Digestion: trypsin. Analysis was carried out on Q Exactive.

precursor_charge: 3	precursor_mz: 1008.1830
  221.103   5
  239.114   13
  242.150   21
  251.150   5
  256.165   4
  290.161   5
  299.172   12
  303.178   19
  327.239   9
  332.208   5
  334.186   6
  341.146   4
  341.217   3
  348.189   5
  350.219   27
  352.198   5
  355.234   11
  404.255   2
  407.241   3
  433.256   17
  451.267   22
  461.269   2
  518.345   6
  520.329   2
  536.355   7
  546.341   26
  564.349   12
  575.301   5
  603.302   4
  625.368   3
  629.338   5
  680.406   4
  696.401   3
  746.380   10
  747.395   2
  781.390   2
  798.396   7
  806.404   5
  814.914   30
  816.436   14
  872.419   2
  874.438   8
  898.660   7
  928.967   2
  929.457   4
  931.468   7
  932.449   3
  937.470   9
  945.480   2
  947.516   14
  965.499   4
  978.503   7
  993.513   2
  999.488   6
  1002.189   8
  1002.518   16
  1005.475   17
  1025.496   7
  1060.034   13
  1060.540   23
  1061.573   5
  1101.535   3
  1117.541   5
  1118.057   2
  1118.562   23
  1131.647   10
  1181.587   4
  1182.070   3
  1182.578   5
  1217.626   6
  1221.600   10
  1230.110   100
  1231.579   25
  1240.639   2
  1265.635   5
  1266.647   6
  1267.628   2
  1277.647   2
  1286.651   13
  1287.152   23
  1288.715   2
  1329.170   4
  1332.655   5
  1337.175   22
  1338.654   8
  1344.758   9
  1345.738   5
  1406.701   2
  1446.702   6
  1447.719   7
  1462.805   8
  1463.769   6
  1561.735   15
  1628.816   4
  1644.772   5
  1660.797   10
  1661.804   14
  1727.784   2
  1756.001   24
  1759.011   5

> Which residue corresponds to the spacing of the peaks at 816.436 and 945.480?
The residue matching the gap of 129.044 is glutamate (E), residue mass 129.043.

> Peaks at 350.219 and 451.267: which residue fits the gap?
A residue mass of 101.048, that of threonine (T), matches the observed gap of 101.048.

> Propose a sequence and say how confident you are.
VLHTLPQDYVIDNQEGVREPLGMSGVR
Probability: 0.99

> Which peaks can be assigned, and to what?
mz,ion
816.436,y8
945.480,y9
629.338,y12++
1628.816,y15
814.914,y15++
872.419,y16++
928.967,y17++
978.503,y18++
1060.034,y19++
1117.541,y20++
1181.587,y21++
1230.110,y22++
1286.651,y23++
1337.175,y24++
937.470,y25+++
350.219,b3
451.267,b4
564.349,b5
1240.639,y12-NH3
806.404,y15-NH3++
1221.600,y22-NH3++
1277.647,y23-H2O++
332.208,b3-H2O
433.256,b4-H2O
546.341,b5-H2O
575.301,b10-NH3++
746.380,b13-NH3++
874.438,b15-H2O++
536.355,a5
1002.189,precursor-H2O+++
1002.518,precursor-NH3+++
221.103,internal HT-H2O
239.114,internal HT
251.150,internal LH
334.186,internal LHT-H2O
341.146,internal PQD
352.198,internal LHT
1060.540,y19++ isotope
1287.152,y23++ isotope